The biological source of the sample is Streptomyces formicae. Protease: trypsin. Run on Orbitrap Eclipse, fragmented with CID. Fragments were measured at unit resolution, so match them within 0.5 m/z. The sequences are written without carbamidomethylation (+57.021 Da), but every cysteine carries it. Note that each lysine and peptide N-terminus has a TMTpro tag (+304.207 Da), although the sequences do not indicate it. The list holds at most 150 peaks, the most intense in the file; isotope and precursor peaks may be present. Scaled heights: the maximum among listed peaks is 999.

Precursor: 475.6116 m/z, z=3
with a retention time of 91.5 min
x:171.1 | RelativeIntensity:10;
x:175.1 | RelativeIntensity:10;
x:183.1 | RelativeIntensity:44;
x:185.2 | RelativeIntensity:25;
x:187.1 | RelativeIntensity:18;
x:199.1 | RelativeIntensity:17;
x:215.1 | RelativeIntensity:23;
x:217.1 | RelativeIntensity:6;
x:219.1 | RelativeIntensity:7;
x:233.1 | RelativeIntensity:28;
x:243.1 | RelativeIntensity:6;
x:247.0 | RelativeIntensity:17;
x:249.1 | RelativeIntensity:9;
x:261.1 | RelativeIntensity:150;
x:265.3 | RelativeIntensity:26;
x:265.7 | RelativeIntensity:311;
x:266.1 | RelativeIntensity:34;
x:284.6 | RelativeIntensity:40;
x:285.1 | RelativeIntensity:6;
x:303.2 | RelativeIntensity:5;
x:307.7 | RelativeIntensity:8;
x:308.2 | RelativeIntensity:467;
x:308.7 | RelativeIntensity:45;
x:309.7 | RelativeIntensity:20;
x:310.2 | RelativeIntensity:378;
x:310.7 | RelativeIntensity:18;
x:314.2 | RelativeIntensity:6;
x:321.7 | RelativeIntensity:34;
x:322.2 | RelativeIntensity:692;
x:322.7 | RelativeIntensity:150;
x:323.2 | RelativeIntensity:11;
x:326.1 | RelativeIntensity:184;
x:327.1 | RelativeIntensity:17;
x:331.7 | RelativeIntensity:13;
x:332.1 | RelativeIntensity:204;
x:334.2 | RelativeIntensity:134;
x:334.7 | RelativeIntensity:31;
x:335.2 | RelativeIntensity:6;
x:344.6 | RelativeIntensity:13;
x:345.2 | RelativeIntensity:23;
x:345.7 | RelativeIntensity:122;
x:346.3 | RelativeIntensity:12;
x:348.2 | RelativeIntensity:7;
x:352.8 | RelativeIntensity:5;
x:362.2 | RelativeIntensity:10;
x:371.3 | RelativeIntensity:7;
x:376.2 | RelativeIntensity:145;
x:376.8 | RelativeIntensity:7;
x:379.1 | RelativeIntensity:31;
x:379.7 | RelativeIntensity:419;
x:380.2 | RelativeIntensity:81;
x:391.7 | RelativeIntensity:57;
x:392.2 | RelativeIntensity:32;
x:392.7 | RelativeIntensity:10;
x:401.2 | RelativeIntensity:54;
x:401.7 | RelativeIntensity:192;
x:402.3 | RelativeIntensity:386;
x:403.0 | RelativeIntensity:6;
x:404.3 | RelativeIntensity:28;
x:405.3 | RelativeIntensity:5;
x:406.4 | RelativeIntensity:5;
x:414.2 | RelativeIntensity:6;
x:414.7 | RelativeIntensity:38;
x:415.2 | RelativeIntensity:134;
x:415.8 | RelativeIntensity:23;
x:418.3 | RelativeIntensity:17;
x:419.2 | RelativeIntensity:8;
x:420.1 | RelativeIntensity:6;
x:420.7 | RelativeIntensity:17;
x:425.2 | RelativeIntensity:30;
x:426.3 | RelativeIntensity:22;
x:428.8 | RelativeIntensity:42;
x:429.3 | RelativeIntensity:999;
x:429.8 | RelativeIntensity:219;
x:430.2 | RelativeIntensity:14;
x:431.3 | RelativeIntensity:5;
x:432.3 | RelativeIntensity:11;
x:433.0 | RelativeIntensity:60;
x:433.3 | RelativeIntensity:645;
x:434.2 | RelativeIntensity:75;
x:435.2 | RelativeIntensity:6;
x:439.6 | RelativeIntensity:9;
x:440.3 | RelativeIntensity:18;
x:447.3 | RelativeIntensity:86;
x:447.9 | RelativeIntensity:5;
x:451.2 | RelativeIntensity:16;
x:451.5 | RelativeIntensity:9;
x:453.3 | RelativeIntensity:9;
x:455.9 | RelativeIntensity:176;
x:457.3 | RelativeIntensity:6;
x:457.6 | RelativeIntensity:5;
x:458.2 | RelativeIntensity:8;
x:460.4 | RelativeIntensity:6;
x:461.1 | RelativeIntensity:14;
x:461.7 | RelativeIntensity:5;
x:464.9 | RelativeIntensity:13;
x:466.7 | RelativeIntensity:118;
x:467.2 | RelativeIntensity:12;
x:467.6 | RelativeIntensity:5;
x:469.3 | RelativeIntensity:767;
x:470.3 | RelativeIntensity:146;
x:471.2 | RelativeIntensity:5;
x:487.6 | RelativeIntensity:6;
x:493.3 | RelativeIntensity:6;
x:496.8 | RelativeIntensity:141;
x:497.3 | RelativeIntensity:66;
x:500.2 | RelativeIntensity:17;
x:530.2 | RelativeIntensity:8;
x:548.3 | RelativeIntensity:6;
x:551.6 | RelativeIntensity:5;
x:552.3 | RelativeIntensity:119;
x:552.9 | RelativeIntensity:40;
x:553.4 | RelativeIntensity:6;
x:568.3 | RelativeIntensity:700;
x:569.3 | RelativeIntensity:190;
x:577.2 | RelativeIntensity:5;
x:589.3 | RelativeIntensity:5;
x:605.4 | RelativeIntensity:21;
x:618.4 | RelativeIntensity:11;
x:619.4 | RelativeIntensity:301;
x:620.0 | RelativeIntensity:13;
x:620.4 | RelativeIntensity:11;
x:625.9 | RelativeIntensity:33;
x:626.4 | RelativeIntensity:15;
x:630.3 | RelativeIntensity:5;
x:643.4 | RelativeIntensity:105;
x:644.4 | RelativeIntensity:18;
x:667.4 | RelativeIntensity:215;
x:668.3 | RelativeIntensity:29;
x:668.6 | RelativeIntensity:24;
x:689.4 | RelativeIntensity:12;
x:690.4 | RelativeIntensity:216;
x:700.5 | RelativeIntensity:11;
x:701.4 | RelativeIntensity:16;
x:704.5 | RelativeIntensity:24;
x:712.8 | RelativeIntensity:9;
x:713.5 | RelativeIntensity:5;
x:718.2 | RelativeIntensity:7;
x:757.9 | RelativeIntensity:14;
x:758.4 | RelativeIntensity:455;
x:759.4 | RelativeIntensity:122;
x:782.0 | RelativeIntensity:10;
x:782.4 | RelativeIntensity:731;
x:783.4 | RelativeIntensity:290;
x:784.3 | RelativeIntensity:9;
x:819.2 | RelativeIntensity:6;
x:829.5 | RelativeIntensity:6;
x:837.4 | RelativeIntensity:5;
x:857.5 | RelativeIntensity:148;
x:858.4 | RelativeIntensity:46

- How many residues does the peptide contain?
  The peptide has 9 residues.

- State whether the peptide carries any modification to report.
  Modifications to report: none.

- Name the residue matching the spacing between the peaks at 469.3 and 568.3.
  Measured gap 99.0 versus residue mass 99.1: a match to valine (V).

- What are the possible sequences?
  {"QPLDVVFFR": "confident, 99%"}

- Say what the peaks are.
  y2 = 322.2; y3 = 469.3; y4 = 568.3; y4++ = 284.6; y5 = 667.4; y5++ = 334.2; y6 = 782.4; y6++ = 391.7; y8++ = 496.8; b1 = 433.3; b3 = 643.4; b4 = 758.4; b4++ = 379.7; b5 = 857.5; b5++ = 429.3; b7++ = 552.3; b8++ = 625.9; b1 M+1 = 434.2; y3 M+1 = 470.3; y4 M+1 = 569.3; b3 M+1 = 644.4; y5 M+1 = 668.3; b4 M+1 = 759.4; y6 M+1 = 783.4; b5 M+1 = 858.4

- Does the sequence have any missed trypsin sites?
  No site was missed.

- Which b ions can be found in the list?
  b1, b3, b4, b5, b7 and b8.

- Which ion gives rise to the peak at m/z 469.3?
  The peak at m/z 469.3 is assigned to y3, which represents the last 3 residues (FFR), charge 1+.

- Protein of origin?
  Tellurium resistance protein TerD (KY5_1896c, A0A291Q650), residues 59 to 67.